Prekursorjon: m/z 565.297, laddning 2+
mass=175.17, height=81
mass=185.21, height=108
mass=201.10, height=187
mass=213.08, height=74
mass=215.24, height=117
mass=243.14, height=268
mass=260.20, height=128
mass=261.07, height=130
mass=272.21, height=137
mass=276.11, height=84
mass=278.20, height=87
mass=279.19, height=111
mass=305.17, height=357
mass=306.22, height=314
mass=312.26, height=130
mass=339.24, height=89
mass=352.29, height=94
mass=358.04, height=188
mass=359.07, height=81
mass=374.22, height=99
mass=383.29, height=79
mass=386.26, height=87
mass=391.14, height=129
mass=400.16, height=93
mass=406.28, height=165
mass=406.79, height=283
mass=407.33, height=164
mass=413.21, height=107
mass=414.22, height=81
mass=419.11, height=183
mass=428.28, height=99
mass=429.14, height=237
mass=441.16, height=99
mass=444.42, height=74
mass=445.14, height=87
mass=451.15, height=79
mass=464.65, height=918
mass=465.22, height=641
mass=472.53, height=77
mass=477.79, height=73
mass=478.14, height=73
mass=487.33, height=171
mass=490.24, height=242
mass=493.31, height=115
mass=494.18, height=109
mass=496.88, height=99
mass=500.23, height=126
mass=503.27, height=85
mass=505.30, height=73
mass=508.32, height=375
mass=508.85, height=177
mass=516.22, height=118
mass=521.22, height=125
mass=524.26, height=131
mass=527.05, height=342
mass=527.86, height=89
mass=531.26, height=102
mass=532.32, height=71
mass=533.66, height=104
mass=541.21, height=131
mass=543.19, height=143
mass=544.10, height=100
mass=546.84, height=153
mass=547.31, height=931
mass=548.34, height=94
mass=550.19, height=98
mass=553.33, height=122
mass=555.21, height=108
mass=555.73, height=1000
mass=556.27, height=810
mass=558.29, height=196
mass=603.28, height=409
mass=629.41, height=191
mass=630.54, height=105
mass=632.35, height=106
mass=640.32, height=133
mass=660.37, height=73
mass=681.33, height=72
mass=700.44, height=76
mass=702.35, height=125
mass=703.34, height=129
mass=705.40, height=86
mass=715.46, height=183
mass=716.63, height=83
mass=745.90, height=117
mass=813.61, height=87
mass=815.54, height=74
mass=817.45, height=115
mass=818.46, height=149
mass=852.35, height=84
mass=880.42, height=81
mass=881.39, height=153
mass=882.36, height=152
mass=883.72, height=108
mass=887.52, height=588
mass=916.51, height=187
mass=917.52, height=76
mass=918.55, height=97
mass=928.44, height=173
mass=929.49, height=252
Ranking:
1. IEGGAVLPDMK 99%
Theoretical neutral mass: 1128.5849 Da | Explained intensity: 19% | Backbone bonds with an ion: 5 of 10 | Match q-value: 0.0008 | Species: Prymnesium parvum
Annotated peaks: y_2 +MK 278.20, y_4 +PD 490.24, y_5 +L 603.28, y_6 +V 702.35, y_9 +GGA 887.52, y_9++ 444.42, b_2 +IE 243.14, b_5 +GGA 428.28, b_7 +VL 640.32, b_9 +PD 852.35, b_4-H2O 339.24, a_2 215.24, a_3 272.21, parent-H2O++ 556.27

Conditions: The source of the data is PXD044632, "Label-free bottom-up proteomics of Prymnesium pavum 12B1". Sample from Prymnesium parvum. Sample conditions: strain: 12B1; material: lyophilized cell pellet; extract: tryptic peptides (urea/SDS lysate). Proteins were digested with trypsin. MS instrument: Orbitrap Fusion | fragmentation: CID. Fragment m/z values are accurate only to about 0.5.